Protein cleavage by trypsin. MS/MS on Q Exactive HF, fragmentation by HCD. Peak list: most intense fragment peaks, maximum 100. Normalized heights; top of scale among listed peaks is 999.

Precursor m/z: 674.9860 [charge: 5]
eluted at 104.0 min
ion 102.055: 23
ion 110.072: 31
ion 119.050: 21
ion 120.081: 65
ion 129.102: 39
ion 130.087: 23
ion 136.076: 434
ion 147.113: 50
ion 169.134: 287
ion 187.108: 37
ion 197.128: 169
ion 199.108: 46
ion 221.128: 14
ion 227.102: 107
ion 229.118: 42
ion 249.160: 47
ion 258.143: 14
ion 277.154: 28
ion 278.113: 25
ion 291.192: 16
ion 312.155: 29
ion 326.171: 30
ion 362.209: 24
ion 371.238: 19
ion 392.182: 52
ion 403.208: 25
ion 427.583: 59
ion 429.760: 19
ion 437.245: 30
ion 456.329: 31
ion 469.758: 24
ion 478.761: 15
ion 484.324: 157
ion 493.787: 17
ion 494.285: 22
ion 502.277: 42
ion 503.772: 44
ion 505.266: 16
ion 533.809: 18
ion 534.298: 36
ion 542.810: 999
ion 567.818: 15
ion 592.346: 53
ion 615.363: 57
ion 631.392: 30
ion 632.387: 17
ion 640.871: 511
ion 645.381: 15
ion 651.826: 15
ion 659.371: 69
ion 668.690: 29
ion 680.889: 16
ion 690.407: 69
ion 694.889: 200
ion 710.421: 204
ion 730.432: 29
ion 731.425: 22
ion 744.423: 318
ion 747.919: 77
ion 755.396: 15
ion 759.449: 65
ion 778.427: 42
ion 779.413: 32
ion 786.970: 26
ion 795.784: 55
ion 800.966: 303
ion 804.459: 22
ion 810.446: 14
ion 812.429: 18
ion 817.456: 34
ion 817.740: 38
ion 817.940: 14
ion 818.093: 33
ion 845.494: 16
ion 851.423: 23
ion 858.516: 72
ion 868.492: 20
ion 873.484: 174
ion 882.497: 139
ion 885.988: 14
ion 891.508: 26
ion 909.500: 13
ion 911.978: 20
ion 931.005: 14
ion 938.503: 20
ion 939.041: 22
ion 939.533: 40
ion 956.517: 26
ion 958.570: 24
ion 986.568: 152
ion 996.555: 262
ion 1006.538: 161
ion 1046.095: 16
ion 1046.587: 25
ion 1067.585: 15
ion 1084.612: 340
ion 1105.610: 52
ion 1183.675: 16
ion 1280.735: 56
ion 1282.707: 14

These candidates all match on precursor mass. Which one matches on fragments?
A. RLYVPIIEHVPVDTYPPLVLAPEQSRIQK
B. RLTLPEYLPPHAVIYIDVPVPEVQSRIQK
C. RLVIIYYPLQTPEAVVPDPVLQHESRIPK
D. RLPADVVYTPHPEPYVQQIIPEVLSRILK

Result: B, RLTLPEYLPPHAVIYIDVPVPEVQSRIQK. The matched b and y ions number 3 for A, 35 for B, 2 for C and 2 for D.

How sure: 0.99
Explained peaks:
102.055	E immonium
110.072	H immonium
129.102	y1-H2O+
130.087	y1-NH3+
136.076	Y immonium
147.113	y1+
169.134	int(VP-CO)
197.128	int(VP)
199.108	int(PE-CO)
227.102	int(PE)
229.118	int(ID)
249.160	int(YL-CO)
258.143	y2-NH3+
277.154	int(YL)
291.192	b5++
312.155	int(DVP)
326.171	int(VPE)
362.209	y9+++
371.238	b3+
392.182	int(YID)
403.208	int(PPHA)
427.583	y11+++
429.760	y7++
437.245	b7++
456.329	a4+
484.324	b4+
493.787	b8++
494.285	y8++
502.277	int(PPHAV)
505.266	int(IYID)
534.298	y9-NH3++
542.810	y9++
592.346	y10++
615.363	int(PPHAVI)
631.392	y5+
640.871	y11++
659.371	b11++
690.407	y12++
694.889	b12++
710.421	b6+
744.423	b13++
747.919	y13++
759.449	y6+
795.784	y21+++
800.966	b14++
804.459	y14++
845.494	a7+
858.516	y7+
873.484	b7+
882.497	b15++
885.988	y15++
939.041	b16++
958.570	a8+
986.568	b8+
996.555	b17++
1046.095	b18++
1046.587	b18++ 13C
1067.585	y9-NH3+
1084.612	y9+
1183.675	y10+
1280.735	y11+